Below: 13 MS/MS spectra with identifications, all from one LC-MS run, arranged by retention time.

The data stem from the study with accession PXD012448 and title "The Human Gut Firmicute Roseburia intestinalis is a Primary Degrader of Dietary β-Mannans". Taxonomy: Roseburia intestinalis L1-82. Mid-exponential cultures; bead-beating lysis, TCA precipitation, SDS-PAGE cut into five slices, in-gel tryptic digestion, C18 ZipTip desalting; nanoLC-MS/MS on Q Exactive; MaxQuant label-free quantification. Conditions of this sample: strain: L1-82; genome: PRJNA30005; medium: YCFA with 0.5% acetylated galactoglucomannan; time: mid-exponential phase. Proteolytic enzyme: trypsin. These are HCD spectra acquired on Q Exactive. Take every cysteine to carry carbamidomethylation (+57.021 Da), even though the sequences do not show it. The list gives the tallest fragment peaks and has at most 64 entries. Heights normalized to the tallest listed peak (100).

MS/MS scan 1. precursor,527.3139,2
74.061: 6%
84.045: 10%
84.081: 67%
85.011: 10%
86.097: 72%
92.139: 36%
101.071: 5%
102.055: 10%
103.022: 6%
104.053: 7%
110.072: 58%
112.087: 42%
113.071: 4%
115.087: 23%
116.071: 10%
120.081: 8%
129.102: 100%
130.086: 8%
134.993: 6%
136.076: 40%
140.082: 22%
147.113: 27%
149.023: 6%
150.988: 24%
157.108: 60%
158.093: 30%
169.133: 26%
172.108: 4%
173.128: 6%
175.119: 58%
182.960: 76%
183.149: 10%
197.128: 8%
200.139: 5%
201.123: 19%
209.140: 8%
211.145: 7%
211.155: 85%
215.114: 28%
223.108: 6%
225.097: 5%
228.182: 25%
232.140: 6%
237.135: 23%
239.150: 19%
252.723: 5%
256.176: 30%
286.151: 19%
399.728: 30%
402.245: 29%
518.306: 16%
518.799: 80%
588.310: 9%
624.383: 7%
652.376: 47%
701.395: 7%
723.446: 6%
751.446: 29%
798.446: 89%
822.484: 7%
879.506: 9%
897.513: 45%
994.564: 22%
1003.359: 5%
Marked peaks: 84.045 E-H2O immonium | 86.097 L/I immonium | 102.055 E immonium | 112.087 R-NH3 immonium | 157.108 y1-H2O | 158.093 y1-NH3 | 169.133 internal VP-CO | 175.119 y1 | 183.149 internal PL-CO | 197.128 internal VP | 211.145 internal PL | 215.114 y2-NH3 | 228.182 a2 | 232.140 y2 | 239.150 b2-NH3 | 256.176 b2 | 286.151 y3-NH3 | 399.728 y8 2+ | 402.245 y4 | 518.306 prec-H2O 2+ | 518.799 prec-NH3 2+ | 588.310 y6 | 624.383 a6 | 652.376 b6 | 701.395 y7 | 723.446 a7 | 751.446 b7 | 798.446 y8 | 822.484 b8 | 879.506 b9 | 897.513 y9
Hits:
#1 RVPLGEVAGR (99%)

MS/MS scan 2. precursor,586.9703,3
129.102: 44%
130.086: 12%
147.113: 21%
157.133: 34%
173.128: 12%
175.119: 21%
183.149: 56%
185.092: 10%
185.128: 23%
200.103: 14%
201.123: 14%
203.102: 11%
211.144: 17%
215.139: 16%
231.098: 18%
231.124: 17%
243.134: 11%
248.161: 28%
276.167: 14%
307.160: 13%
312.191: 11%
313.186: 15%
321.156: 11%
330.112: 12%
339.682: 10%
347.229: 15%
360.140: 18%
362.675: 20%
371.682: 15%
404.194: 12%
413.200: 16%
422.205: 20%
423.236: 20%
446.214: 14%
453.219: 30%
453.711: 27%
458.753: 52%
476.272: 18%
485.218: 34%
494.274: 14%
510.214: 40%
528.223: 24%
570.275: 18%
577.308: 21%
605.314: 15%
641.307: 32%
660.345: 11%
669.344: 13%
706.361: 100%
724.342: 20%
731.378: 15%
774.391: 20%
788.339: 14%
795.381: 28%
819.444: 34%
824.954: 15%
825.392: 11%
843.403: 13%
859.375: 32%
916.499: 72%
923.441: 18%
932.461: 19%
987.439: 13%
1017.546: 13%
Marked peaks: 129.102 y1-H2O | 130.086 y1-NH3 | 147.113 y1 | 173.128 internal VT-CO | 183.149 internal PI-CO | 185.092 internal TT-H2O | 201.123 internal VT | 203.102 internal TT | 211.144 internal PI | 215.139 internal IT | 231.098 internal TE | 248.161 y2 | 312.191 internal TPI | 321.156 b5 2+ | 347.229 y3 | 360.140 internal TEE | 362.675 b6-H2O 2+ | 371.682 b6 2+ | 413.200 b7-H2O 2+ | 422.205 b7 2+ | 458.753 y8 2+ | 476.272 y4 | 494.274 internal DKHI | 510.214 b4-H2O | 528.223 b4 | 570.275 internal PITEE | 577.308 b5-CH4SO | 605.314 y5 | 641.307 b5 | 669.344 internal PITEEV | 706.361 y6 | 724.342 b6-H2O | 819.444 y7 | 825.392 b7-H2O | 843.403 b7 | 916.499 y8 | 1017.546 y9
Hits:
#1 M(ox)DKHITTPITEEVTK (99%)

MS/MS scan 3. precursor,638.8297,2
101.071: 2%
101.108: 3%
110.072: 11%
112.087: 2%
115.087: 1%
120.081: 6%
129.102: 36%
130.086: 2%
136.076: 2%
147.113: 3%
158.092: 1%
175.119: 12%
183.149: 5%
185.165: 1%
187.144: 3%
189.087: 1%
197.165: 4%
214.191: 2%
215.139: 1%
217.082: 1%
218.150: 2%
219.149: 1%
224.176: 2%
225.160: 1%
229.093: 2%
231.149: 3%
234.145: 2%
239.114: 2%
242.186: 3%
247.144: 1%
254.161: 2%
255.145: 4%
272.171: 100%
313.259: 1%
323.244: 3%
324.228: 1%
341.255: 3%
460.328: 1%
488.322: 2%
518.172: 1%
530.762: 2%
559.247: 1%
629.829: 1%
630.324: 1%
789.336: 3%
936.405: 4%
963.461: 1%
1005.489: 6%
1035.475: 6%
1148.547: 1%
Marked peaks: 101.108 a1 | 112.087 R-NH3 immonium | 120.081 F immonium | 158.092 y1-NH3 | 175.119 y1 | 214.191 a2 | 219.149 internal VF-CO | 224.176 b2-H2O | 225.160 b2-NH3 | 242.186 b2 | 247.144 internal VF | 254.161 y2-H2O | 255.145 y2-NH3 | 272.171 y2 | 313.259 a3 | 323.244 b3-H2O | 324.228 b3-NH3 | 341.255 b3 | 460.328 a4 | 488.322 b4 | 559.247 y5 | 629.829 prec-H2O 2+ | 630.324 prec-H2O 2+ isotope | 789.336 y7 | 936.405 y8 | 1005.489 b9 | 1035.475 y9 | 1148.547 y10
Hits:
#1 KIVFTEGDDPR (99%)

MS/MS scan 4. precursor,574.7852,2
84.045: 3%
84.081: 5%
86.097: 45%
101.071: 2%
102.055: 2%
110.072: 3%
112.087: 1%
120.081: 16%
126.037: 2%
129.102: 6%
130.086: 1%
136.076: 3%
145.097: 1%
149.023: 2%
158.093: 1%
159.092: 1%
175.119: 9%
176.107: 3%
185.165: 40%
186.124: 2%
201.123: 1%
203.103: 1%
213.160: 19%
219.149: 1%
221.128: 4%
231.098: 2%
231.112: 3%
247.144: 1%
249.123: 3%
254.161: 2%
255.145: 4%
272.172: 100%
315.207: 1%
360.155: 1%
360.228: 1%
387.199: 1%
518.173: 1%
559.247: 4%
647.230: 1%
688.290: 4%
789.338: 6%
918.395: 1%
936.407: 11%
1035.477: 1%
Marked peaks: 84.045 E-H2O immonium | 86.097 L/I immonium | 102.055 E immonium | 112.087 R-NH3 immonium | 120.081 F immonium | 158.093 y1-NH3 | 175.119 y1 | 185.165 a2 | 203.103 internal TE-CO | 213.160 b2 | 219.149 internal VF-CO | 221.128 internal FT-CO | 231.098 internal TE | 231.112 internal FT-H2O | 247.144 internal VF | 249.123 internal FT | 254.161 y2-H2O | 255.145 y2-NH3 | 272.172 y2 | 360.228 b3 | 387.199 y3 | 559.247 y5 | 688.290 y6 | 789.338 y7 | 918.395 y8-H2O | 936.407 y8 | 1035.477 y9
Hits:
#1 IVFTEGDDPR (99%)

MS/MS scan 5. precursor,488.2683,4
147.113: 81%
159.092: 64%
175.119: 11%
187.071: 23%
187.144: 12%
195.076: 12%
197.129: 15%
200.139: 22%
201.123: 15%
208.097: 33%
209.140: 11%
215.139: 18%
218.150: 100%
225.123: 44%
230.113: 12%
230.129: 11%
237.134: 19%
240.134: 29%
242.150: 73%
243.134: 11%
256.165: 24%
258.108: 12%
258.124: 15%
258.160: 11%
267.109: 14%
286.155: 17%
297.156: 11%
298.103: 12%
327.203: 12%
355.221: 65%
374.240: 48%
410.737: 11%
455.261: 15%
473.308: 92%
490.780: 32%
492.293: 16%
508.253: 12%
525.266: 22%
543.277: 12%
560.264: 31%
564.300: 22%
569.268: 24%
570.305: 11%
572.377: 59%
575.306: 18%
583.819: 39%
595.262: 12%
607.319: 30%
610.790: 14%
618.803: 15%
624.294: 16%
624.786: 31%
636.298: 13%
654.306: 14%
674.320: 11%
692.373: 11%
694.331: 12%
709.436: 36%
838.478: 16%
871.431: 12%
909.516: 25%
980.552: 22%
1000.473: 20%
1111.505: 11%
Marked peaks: 147.113 y1 | 159.092 W immonium | 187.071 internal EG | 200.139 y2-H2O | 201.123 y2-NH3 | 209.140 internal HV-CO | 218.150 y2 | 225.123 b2-NH3 | 230.113 internal QE-CO | 230.129 internal WA-CO | 237.134 internal HV | 242.150 b2 | 256.165 internal VVG | 258.108 internal QE | 258.124 internal WA | 258.160 internal VW-CO | 267.109 internal EH | 286.155 internal VW | 327.203 internal VGVA | 355.221 y7 2+ | 374.240 y4 | 410.737 y8-H2O 2+ | 455.261 y9 2+ | 473.308 y5 | 490.780 y10 2+ | 570.305 y16 3+ | 572.377 y6 | 575.306 y11-NH3 2+ | 583.819 y11 2+ | 709.436 y7 | 838.478 y8 | 909.516 y9 | 980.552 y10
Hits:
#1 LQEGEKVWAAEHVVGVAK (99%)

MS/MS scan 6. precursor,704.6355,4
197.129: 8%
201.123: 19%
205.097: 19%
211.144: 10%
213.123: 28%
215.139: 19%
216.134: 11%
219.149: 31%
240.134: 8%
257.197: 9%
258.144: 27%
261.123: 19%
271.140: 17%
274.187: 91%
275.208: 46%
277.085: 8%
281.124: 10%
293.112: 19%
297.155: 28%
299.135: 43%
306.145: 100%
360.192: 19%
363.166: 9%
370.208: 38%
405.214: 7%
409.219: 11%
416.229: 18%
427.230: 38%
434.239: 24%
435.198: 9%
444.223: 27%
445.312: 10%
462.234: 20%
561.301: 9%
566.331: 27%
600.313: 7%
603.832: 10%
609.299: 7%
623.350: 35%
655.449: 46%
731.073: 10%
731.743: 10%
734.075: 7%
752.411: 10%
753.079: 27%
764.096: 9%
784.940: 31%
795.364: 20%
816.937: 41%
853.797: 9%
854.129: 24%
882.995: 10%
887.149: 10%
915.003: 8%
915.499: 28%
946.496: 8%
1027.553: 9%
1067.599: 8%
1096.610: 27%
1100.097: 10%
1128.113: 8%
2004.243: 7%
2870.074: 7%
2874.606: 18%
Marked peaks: 240.134 b3-H2O | 257.197 y2-H2O | 258.144 b3 | 275.208 y2 | 297.155 b4-H2O | 299.135 internal GPGS | 306.145 internal TGF | 370.208 internal PGSK | 405.214 internal VTGF | 434.239 a5 | 444.223 b5-H2O | 445.312 y4 | 462.234 b5 | 561.301 b6 | 566.331 internal PGSKPV | 600.313 b7-H2O | 603.832 y10 2+ | 655.449 y6 | 752.411 y21 3+ | 784.940 y14-CH4SO 2+ | 816.937 y14 2+ | 882.995 y16-CH4SO 2+ | 887.149 y25 3+ | 915.003 y16 2+ | 1128.113 y21 2+
Hits:
#1 GVTGFVGPGSKPVPLTDM(ox)EM(ox)KPLGIKK (90%)

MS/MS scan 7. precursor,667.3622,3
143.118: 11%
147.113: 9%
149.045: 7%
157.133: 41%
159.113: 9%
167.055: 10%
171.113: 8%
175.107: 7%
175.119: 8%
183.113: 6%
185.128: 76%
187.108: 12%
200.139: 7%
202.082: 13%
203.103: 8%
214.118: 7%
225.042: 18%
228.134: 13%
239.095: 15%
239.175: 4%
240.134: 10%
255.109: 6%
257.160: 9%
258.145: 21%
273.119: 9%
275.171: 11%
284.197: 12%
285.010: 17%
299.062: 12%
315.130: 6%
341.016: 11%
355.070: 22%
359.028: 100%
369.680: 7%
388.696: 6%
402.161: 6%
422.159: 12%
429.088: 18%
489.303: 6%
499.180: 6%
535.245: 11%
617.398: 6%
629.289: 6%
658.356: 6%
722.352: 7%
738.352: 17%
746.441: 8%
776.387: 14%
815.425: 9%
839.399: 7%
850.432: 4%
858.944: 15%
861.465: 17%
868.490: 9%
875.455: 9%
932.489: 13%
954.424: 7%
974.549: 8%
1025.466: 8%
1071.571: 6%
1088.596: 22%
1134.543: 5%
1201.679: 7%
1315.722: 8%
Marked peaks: 147.113 y1 | 157.133 a2 | 185.128 b2 | 202.082 internal SGG | 257.160 y2-H2O | 258.145 y2-NH3 | 273.119 internal SGGA | 275.171 y2 | 284.197 b3 | 315.130 internal AEN | 489.303 y4 | 617.398 y5 | 746.441 y6 | 815.425 y15 2+ | 850.432 y16-NH3 2+ | 858.944 y16 2+ | 861.465 y7 | 974.549 y8 | 1071.571 y9-NH3 | 1088.596 y9 | 1201.679 y10 | 1315.722 y11
Hits:
#1 LAVSGGAENINLDEKTIQK (99%)

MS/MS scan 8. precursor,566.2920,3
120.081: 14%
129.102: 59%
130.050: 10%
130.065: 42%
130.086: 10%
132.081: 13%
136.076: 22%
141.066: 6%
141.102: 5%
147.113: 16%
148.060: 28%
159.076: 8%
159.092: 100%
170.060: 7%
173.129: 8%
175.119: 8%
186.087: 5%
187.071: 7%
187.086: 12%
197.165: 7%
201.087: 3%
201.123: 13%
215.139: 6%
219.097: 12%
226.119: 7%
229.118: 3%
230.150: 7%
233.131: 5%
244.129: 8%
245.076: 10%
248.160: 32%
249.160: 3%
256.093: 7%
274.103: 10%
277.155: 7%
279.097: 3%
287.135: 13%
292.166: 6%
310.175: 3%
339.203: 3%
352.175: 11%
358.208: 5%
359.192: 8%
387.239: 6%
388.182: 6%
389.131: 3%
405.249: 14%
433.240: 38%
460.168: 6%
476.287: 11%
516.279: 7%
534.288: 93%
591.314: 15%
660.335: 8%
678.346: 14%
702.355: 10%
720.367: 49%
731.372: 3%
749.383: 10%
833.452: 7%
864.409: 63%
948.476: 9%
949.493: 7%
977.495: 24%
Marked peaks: 129.102 y1-H2O | 130.086 y1-NH3 | 136.076 Y immonium | 141.066 internal SA-H2O | 147.113 y1 | 159.076 internal SA | 159.092 W immonium | 186.087 internal GQ | 187.071 internal AD | 201.123 internal DL-CO | 229.118 internal DL | 230.150 y2-H2O | 248.160 y2 | 249.160 internal YI-CO | 256.093 internal ADS-H2O | 274.103 internal ADS | 277.155 internal YI | 287.135 internal TGQ | 292.166 b2 | 352.175 y6-NH3 2+ | 358.208 y3-H2O | 359.192 y3-NH3 | 387.239 b3-H2O | 388.182 internal TGQT | 389.131 internal DSAD | 405.249 b3 | 433.240 y4 | 476.287 b4 | 516.279 y5-H2O | 534.288 y5 | 591.314 b5 | 660.335 b6-H2O | 678.346 b6 | 702.355 y6-H2O | 720.367 y6 | 731.372 b7-H2O | 749.383 b7 | 833.452 y7 | 864.409 b8 | 948.476 y8 | 949.493 a9 | 977.495 b9
Hits:
#1 KYIADSADLWTGQTK (99%)

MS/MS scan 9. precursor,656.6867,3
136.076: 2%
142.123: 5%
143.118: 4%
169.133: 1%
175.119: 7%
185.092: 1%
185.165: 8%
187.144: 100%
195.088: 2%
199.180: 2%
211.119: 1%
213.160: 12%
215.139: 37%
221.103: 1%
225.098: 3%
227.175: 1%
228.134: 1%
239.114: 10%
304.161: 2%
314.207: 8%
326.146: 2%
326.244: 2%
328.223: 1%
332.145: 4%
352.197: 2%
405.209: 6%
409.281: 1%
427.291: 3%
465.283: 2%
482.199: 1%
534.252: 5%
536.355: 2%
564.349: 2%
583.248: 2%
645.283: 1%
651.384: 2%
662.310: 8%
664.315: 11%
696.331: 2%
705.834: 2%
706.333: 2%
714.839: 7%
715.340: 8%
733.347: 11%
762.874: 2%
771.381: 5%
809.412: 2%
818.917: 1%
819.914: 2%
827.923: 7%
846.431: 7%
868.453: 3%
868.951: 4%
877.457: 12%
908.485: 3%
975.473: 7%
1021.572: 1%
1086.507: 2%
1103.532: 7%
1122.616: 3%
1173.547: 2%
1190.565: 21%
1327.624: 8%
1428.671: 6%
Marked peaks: 175.119 y1 | 185.165 internal IV-CO | 187.144 a2 | 199.180 internal LI-CO | 211.119 internal TH-CO | 213.160 internal IV | 215.139 b2 | 221.103 internal TH-H2O | 225.098 internal HS | 227.175 internal LI | 239.114 internal TH | 304.161 y2 | 314.207 b3 | 326.146 internal THS | 326.244 internal IVL | 328.223 internal LIT | 352.197 internal ITH | 405.209 y3 | 409.281 b4-H2O | 427.291 b4 | 465.283 internal LITH | 482.199 internal HSQE | 534.252 y4 | 645.283 y5-NH3 | 662.310 y5 | 664.315 y11 2+ | 705.834 y12-H2O 2+ | 706.333 y12-H2O 2+ isotope | 714.839 y12 2+ | 715.340 y6-H2O | 733.347 y6 | 762.874 y13-NH3 2+ | 771.381 y13 2+ | 818.917 y14-H2O 2+ | 827.923 y14 2+ | 846.431 y7 | 868.453 y15-H2O 2+ | 868.951 y15-NH3 2+ | 877.457 y15 2+ | 975.473 y8 | 1086.507 y9-NH3 | 1103.532 y9 | 1122.616 b10 | 1173.547 y10-NH3 | 1190.565 y10 | 1327.624 y11 | 1428.671 y12
Hits:
#1 TIVLITHSQELAQETER (99%)

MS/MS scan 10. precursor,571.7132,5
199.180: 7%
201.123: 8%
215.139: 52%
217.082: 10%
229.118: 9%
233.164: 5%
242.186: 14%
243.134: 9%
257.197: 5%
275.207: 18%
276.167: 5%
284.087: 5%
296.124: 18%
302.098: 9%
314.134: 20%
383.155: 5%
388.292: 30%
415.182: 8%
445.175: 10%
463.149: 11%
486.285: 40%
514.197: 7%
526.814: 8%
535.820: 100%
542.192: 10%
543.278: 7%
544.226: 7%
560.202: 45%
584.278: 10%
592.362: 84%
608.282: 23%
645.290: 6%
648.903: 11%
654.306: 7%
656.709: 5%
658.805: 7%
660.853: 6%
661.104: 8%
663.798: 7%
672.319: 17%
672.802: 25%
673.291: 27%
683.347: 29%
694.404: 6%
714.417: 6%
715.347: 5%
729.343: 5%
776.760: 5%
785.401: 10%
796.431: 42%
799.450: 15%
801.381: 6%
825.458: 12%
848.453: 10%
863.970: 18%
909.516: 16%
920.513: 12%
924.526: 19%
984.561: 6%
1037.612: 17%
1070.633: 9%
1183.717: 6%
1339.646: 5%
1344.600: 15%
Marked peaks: 201.123 internal VT | 215.139 b2 | 217.082 internal SE | 229.118 internal DI | 242.186 internal IK | 243.134 internal LE | 257.197 y2-H2O | 275.207 y2 | 284.087 internal EGD-H2O | 296.124 internal PSE-H2O | 302.098 internal EGD | 314.134 internal PSE | 388.292 y3 | 415.182 internal LEGD | 445.175 internal PSEM | 463.149 internal SEMD | 486.285 y8 2+ | 526.814 y9-H2O 2+ | 535.820 y9 2+ | 560.202 internal PSEMD | 592.362 y10 2+ | 648.903 y11 2+ | 656.709 y17 3+ | 673.291 internal PSEMDI | 694.404 y18 3+ | 714.417 y6 | 715.347 b13 2+ | 799.450 y14 2+ | 848.453 y22 3+ | 863.970 y15 2+ | 920.513 y16 2+ | 984.561 y17 2+ | 1070.633 y9 | 1183.717 y10
Hits:
#1 TLPSEMDIKLEGDEIIVTRPNDLKK (99%)

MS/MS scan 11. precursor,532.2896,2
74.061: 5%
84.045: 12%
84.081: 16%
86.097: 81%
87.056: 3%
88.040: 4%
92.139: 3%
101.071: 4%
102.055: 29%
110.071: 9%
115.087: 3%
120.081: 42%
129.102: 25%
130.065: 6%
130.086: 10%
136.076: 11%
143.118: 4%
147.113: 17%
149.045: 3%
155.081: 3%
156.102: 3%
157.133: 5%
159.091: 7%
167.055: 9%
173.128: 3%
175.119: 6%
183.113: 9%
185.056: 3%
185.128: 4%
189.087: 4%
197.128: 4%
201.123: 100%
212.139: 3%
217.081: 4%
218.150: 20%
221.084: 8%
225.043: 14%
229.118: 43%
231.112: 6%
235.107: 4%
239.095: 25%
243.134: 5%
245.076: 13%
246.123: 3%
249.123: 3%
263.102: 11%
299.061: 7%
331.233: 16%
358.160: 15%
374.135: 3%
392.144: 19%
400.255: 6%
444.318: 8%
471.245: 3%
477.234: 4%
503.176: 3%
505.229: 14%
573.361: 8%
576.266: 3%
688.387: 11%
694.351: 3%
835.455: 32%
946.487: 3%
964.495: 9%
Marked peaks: 84.045 E-H2O immonium | 84.081 K-NH3 immonium | 86.097 L/I immonium | 88.040 D immonium | 102.055 E immonium | 120.081 F immonium | 129.102 y1-H2O | 130.086 y1-NH3 | 147.113 y1 | 157.133 internal LA-CO | 185.128 internal LA | 201.123 a2 | 217.081 internal DE-CO | 218.150 y2 | 229.118 b2 | 235.107 internal FD-CO | 243.134 internal EL | 245.076 internal DE | 263.102 internal FD | 331.233 y3 | 358.160 internal DEL | 374.135 internal EFD-H2O | 392.144 internal EFD | 444.318 y4 | 471.245 internal DELL | 505.229 internal FDEL | 573.361 y5 | 688.387 y6 | 835.455 y7 | 946.487 y8-H2O | 964.495 y8
Hits:
#1 VEFDELLAK (99%)

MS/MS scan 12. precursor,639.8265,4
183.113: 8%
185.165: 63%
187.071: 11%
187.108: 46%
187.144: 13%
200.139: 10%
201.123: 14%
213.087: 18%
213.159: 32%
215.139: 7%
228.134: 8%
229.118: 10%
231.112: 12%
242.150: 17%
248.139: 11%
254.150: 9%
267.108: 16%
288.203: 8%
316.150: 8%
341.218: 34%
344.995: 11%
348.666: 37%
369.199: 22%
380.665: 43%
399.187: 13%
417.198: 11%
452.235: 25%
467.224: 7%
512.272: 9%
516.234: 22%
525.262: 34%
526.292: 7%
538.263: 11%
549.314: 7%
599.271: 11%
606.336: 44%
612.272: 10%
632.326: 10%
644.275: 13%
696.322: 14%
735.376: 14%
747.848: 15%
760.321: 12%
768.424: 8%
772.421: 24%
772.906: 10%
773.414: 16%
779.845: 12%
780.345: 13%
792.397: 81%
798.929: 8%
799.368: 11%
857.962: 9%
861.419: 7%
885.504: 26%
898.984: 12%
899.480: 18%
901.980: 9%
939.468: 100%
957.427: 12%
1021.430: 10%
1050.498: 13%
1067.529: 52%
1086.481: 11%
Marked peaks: 187.108 b2 | 316.150 b3 | 341.218 internal NII | 348.666 y6-CH4SO 2+ | 369.199 y3 | 380.665 y6 2+ | 399.187 b4-H2O | 417.198 b4 | 452.235 y4-CH4SO | 467.224 internal SLHE | 512.272 b5-H2O | 516.234 y4 | 599.271 y5-CH4SO | 612.272 y10-CH4SO 2+ | 644.275 y10 2+ | 696.322 y6-CH4SO | 747.848 y13-CH4SO 2+ | 760.321 y6 | 768.424 b14 2+ | 772.421 b7 | 779.845 y13 2+ | 780.345 y13 2+ isotope | 885.504 b8 | 898.984 b16 2+ | 899.480 b16 2+ isotope | 1021.430 y8 | 1086.481 y9-CH4SO
Hits:
#1 SVETIKNIIASLHEFNPM(ox)M(ox)GHR (99%)

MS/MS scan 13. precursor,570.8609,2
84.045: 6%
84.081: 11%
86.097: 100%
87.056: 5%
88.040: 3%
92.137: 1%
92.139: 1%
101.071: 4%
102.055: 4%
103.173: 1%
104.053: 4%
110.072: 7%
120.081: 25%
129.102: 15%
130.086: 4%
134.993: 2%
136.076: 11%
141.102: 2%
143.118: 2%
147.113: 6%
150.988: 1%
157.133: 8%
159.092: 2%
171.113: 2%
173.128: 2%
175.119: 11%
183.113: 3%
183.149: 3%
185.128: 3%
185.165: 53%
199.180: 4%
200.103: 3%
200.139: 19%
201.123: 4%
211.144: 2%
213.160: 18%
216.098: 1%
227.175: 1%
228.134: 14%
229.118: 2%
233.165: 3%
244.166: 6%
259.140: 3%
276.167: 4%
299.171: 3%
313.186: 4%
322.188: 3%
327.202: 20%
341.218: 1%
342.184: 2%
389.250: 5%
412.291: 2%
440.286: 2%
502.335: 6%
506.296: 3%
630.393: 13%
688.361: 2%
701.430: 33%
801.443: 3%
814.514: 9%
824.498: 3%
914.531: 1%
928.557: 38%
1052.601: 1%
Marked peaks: 84.045 Q-NH3 immonium | 86.097 L/I immonium | 87.056 N immonium | 101.071 Q immonium | 157.133 internal IA-CO | 175.119 y1 | 185.128 internal IA | 185.165 a2 | 199.180 internal II-CO | 200.103 internal AQ | 200.139 internal IN-CO | 213.160 b2 | 227.175 internal II | 228.134 internal IN | 259.140 y2-NH3 | 276.167 y2 | 299.171 internal NIA | 313.186 internal IAQ | 327.202 b3 | 341.218 internal INI | 389.250 y3 | 412.291 a4 | 440.286 b4 | 502.335 y4 | 630.393 y5 | 701.430 y6 | 814.514 y7 | 928.557 y8
Hits:
#1 VINIAQIITR (99%)